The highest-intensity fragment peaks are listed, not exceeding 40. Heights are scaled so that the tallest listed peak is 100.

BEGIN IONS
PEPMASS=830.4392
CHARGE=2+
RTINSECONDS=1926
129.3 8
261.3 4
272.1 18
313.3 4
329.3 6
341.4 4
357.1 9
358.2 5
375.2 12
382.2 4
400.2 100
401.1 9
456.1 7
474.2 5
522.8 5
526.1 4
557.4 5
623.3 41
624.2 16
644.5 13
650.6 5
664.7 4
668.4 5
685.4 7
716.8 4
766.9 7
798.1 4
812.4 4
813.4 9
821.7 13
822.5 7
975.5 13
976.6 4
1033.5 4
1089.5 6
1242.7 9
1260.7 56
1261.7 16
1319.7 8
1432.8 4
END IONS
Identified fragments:
313.3	a3
341.4	b3
382.2	y3-H2O
400.2	y3
401.1	y3 13C
644.5	y5-H2O
668.4	b6-NH3
685.4	b6
716.8	y12^2
766.9	y13^2
821.7	precursor-H2O^2
975.5	y8
976.6	y8 13C
1089.5	y9
1242.7	b11-H2O
1260.7	b11
1261.7	b11 13C
1319.7	y11
1432.8	y12
Proposed sequence: KVLTENPSEFDPRK [90%]
Mods: none
Elemental formula: C73H118N20O24
Calculated mass: 1658.8628 Da
Matched intensity: 61%
Bond coverage: 6 of 13
Protein's organism: Methylorubrum extorquens
Precursor neutral mass: 1658.864 Da

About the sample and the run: In terms of species, the sample is from Methylorubrum extorquens PA1. Sample conditions: strain: PA1; material: bacterial cells. Digest: trypsin. Mass spectrometer: Orbitrap Fusion. Fragmentation method: HCD. The fragment scans are low resolution (about ±0.5 m/z).